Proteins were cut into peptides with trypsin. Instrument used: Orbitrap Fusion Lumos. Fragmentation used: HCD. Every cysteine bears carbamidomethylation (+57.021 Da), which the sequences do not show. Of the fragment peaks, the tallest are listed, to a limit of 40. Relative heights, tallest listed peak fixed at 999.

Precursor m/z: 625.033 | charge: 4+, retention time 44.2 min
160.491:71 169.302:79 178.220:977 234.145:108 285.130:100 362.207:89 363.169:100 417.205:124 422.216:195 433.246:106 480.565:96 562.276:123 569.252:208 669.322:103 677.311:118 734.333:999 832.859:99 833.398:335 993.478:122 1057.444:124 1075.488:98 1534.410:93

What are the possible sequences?
HQGVM[Oxidation]VGM[Oxidation]GQK[GG]DSYVGDEAQSK
Confidence: 0.99

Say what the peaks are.
y7 734.333
y8 833.398
b5 569.252
b4 422.216
y8 2+ 417.205
b10 1057.444
y5 562.276
y6 677.311
y2 234.145
y4 433.246
b7 2+ 363.169
b5 2+ 285.130
b14 2+ 832.859
y3 362.207